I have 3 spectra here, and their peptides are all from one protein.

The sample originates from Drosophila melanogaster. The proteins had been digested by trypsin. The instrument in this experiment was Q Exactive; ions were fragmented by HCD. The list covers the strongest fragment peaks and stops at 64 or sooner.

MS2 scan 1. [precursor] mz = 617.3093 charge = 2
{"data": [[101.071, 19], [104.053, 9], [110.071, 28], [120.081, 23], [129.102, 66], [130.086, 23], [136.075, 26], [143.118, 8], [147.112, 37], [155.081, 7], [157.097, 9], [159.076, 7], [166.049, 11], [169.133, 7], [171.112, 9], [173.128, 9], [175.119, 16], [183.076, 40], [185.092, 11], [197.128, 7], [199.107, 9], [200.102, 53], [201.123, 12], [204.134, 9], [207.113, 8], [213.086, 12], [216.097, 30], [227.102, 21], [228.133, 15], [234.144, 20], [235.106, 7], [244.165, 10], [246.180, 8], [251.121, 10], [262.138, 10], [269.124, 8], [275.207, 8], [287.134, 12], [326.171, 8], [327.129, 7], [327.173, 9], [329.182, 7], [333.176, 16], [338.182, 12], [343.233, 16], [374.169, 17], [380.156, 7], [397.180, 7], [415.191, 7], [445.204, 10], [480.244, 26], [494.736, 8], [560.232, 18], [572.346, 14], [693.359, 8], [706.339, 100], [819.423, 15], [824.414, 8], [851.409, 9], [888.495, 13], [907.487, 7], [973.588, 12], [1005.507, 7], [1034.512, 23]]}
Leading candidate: AQSQIPEFADK
How sure: 99%
Could also be: nothing close
Peak annotations:
- immonium Q, 101.071
- immonium F, 120.081
- y1-H2O, 129.102
- y1-NH3, 130.086
- y1, 147.112
- b2-NH3, 183.076
- b2, 200.102
- y2, 262.138
- b3-H2O, 269.124
- b3, 287.134
- internal SQI, 329.182
- y3, 333.176
- internal PEF, 374.169
- b4-H2O, 397.180
- b4, 415.191
- internal PEFA, 445.204
- y4, 480.244
- internal PEFAD, 560.232
- y6, 706.339
- y7, 819.423
- y9, 1034.512

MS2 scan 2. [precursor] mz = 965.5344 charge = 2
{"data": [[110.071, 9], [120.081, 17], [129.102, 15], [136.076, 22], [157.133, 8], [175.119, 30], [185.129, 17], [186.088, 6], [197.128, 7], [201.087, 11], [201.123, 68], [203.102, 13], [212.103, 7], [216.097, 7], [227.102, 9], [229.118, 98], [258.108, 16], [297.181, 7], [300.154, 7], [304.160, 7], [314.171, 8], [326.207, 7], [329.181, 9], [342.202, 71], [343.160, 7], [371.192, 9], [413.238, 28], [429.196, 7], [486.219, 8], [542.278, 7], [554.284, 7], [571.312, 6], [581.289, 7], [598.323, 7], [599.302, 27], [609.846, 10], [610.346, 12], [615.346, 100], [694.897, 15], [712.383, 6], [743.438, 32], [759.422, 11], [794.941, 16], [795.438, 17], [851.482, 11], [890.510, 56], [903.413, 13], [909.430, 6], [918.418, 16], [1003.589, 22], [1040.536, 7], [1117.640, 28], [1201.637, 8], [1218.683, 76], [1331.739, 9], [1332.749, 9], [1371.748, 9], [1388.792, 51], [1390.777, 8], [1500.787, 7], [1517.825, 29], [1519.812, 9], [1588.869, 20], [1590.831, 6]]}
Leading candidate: DILAEGITNLFKPTIER
How sure: 99%
Could also be: nothing close
Peak annotations:
- immonium F, 120.081
- internal LA-CO, 157.133
- y1, 175.119
- internal LA, 185.129
- internal AE, 201.087
- a2, 201.123
- internal TN, 216.097
- b2, 229.118
- internal AEG, 258.108
- internal EGI, 300.154
- y2, 304.160
- internal LAE, 314.171
- internal ITN, 329.181
- b3, 342.202
- internal LAEG, 371.192
- b4, 413.238
- b5, 542.278
- a6, 571.312
- b6-H2O, 581.289
- y5-NH3, 598.323
- b6, 599.302
- y10++, 609.846
- y10++ isotope, 610.346
- y5, 615.346
- y12++, 694.897
- b7, 712.383
- y6, 743.438
- y13++, 759.422
- y14++, 794.941
- y14++ isotope, 795.438
- y15++, 851.482
- y7, 890.510
- y8, 1003.589
- y9, 1117.640
- y10, 1218.683
- y12-NH3, 1371.748
- y12, 1388.792
- y13-NH3, 1500.787
- y13, 1517.825
- y14, 1588.869

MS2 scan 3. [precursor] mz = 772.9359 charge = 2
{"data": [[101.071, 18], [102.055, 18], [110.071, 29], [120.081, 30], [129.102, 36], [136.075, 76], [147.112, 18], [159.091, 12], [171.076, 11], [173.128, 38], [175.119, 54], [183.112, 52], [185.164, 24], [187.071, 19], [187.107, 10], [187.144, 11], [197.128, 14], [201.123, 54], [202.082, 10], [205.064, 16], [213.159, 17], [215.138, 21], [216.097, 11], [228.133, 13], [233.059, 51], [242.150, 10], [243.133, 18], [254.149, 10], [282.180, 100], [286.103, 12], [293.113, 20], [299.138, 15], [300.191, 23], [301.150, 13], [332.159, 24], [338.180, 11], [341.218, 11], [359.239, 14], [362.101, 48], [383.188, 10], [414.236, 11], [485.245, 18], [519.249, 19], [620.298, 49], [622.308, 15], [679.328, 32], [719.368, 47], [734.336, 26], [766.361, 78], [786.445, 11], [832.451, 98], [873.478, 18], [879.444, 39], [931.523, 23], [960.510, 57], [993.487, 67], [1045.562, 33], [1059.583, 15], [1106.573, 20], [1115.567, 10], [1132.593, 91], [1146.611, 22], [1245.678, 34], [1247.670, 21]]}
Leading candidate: VTVISNVLVTSQER
How sure: 99%
Could also be: nothing close
Peak annotations:
- immonium Q, 101.071
- immonium E, 102.055
- a2, 173.128
- y1, 175.119
- b2-H2O, 183.112
- b2, 201.123
- b3-H2O, 282.180
- b3, 300.191
- internal SNV, 301.150
- internal VISN, 414.236
- y4, 519.249
- y5, 620.298
- y6, 719.368
- y7, 832.451
- y8, 931.523
- y9, 1045.562
- y10-NH3, 1115.567
- y10, 1132.593
- y11, 1245.678

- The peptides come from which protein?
  SNAPIN protein homolog (Snapin, Q9VQF9).

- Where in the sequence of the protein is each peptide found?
  DILAEGITNLFKPTIER (24-40), AQSQIPEFADK (72-82), VTVISNVLVTSQER (93-106).

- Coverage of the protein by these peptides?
  42 of 134 amino acid residues (31%).